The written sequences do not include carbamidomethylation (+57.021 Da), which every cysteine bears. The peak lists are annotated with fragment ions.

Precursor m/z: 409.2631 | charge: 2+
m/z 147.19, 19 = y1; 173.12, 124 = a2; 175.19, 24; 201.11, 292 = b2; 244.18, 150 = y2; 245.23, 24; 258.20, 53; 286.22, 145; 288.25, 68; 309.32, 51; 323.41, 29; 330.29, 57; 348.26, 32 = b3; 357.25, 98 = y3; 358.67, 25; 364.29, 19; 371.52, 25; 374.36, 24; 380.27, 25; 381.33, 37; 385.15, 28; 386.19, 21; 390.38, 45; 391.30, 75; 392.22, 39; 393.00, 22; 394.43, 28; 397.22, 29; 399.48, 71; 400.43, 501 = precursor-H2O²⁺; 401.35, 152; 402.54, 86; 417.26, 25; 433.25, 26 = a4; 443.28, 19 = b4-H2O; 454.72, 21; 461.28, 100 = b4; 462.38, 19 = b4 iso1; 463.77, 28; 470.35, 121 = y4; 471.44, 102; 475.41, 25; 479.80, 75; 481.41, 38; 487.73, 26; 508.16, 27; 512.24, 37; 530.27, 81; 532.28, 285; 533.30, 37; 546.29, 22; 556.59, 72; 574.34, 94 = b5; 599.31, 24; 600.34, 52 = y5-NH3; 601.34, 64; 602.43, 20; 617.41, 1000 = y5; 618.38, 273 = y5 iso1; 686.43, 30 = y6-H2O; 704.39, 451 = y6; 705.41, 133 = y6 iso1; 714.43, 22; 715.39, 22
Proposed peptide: ISFLIPK - probable, 90% or LSFLLPK - outside chance, 10%
These differ only by I and L, which have the same mass.
Modified residues: none | Elemental formula: C41H68N8O9 | Mass error: +0.9 ppm | Explained intensity: 61% | Cleavages seen: 6 of 6 | Neutral mass: 816.512 Da | Order not fixed by the main ion series: none

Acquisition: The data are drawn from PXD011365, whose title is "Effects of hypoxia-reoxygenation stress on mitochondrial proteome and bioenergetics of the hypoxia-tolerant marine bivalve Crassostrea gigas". The sample under study is from Magallana gigas. Sample conditions: material: gill mitochondria; extract: phosphoprotein-enriched mitochondrial proteins. Peptides were produced with trypsin as the protease. Fragmentation: CID. Fragment masses are of low resolution, good to about 0.5 m/z.